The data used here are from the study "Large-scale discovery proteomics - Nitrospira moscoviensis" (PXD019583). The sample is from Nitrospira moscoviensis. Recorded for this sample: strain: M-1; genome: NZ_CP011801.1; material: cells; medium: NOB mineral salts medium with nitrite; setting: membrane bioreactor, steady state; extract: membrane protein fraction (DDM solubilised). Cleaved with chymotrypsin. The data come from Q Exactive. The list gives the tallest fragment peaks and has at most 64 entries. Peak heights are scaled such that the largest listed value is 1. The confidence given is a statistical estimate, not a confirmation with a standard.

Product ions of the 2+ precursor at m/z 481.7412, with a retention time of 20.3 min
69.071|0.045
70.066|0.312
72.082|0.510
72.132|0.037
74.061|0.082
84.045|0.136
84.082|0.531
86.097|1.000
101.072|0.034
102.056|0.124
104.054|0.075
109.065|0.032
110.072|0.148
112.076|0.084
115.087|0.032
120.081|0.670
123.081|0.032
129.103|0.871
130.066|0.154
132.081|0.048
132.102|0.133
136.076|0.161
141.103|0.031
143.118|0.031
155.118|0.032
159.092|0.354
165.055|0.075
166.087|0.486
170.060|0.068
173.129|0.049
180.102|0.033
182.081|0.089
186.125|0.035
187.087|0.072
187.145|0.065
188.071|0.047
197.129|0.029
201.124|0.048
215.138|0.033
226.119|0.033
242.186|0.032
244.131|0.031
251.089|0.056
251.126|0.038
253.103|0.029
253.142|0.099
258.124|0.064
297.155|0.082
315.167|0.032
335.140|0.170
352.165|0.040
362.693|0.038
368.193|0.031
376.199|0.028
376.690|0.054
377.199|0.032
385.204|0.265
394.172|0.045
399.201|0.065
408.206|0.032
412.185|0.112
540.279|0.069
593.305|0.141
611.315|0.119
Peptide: [-17.0265]-QGKDKAWF
Assignment confidence: 99%
Mods: cyclisation to pyroglutamate on the N-terminus; Molecular formula: C46H63N11O12; Theoretical neutral mass: 961.4658 Da; Mass error: +2.2 ppm; Share of listed intensity explained: 34%; Backbone bonds with an ion: 5 of 7; Precursor neutral mass: 961.468 Da
Ion assignments:
mz,ion
120.081,Imm-F
84.082,Imm-K-NH3
166.087,y1
159.092,Imm-W
593.305,b6-H2O
84.045,a1
611.315,b6
412.185,b4
297.155,b3
540.279,b5
399.201,b7++
394.172,b4-H2O
352.165,y2
101.072,Imm-Q
315.167,int. DKA